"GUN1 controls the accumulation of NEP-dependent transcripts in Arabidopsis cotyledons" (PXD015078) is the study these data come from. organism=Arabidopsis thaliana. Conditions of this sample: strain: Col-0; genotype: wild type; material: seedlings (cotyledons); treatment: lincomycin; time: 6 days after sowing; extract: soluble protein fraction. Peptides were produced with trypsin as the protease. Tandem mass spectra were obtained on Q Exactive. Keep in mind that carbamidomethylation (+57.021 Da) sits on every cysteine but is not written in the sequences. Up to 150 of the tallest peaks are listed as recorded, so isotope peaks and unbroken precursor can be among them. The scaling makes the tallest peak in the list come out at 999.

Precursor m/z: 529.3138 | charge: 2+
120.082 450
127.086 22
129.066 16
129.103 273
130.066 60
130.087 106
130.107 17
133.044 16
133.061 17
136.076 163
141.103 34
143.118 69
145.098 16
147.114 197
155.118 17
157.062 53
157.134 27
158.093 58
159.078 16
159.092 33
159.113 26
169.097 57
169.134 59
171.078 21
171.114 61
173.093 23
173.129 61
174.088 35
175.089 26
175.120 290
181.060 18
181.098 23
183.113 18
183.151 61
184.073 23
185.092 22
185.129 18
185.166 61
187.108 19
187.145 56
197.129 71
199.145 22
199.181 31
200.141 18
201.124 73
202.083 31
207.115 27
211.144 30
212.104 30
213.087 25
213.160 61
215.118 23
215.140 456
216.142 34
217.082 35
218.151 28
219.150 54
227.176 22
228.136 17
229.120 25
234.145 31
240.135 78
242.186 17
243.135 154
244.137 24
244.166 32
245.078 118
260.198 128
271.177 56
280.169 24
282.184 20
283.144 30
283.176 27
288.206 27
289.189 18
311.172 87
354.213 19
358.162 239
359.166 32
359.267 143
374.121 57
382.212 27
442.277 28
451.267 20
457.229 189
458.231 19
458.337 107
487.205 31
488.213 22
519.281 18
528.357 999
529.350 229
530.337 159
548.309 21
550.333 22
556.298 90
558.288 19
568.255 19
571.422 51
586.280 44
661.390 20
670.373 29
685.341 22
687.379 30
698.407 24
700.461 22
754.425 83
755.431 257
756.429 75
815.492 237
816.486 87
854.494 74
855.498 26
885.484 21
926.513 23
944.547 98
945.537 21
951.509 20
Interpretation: LEDEIVVLK (confidence 0.99)
PTMs: none
Elemental formula: C48H84N10O16
Calculated mass: 1056.6067 Da
Mass error: +6.0 ppm
Intensity explained: 30%
Cleavages seen: 7 of 8
Precursor neutral mass: 1056.613 Da
Residues whose order the peaks leave open: L1-E2
Fragment ions: y(1)-H2O (129.103); y(1)-NH3 (130.087); y(1)-H2O M+1 (130.107); y(1) (147.114); a(2) (215.140); a(2) M+1 (216.142); y(2)-H2O (242.186); b(2) (243.135); b(2) M+1 (244.137); y(2) (260.198); b(3) (358.162); b(3) M+1 (359.166); y(3) (359.267); int(EDE) (374.121); int(DEIV) (457.229); int(DEIV) M+1 (458.231); y(4) (458.337); b(4) (487.205); y(5) (571.422); y(6) (700.461); y(7) (815.492); y(8)-H2O (926.513)